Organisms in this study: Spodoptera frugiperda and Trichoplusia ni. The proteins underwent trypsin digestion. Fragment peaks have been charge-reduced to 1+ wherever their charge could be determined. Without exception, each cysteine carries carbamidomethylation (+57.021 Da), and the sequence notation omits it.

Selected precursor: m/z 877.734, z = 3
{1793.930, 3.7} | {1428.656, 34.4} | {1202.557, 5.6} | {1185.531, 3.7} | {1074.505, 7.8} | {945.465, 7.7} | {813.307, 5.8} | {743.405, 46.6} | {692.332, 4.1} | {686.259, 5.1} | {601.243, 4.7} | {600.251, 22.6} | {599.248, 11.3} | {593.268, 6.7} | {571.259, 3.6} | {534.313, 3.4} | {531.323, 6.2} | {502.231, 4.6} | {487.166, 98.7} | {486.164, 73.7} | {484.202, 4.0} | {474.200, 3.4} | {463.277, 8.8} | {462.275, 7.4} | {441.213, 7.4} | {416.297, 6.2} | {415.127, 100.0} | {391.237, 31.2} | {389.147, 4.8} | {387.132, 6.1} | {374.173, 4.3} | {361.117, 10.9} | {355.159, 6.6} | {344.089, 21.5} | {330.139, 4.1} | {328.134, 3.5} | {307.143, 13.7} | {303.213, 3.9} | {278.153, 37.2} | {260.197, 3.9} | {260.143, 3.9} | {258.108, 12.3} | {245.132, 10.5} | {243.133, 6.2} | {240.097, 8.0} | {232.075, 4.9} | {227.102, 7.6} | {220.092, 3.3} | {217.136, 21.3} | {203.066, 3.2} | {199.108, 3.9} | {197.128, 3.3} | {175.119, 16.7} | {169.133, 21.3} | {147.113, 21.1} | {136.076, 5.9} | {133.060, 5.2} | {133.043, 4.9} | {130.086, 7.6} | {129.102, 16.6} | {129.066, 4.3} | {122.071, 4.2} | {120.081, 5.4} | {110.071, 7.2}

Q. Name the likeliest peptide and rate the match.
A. LMEQVCAELEPEQESDPDDIKR (prob. 99%)

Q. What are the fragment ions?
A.
175.119 y1
303.213 y2
416.297 y3
531.323 y4
743.405 y6
945.465 y8
1202.557 y10
1428.656 y12
245.132 b2
374.173 b3
502.231 b4
593.268 y10-17^2+
1185.531 b10-18
217.136 a2
355.159 PEQ internal
361.117 CAE internal
389.147 MEQ internal
474.200 CAEL internal
484.202 EPEQ internal
686.259 PEQESD internal
133.043 immonium C(cam)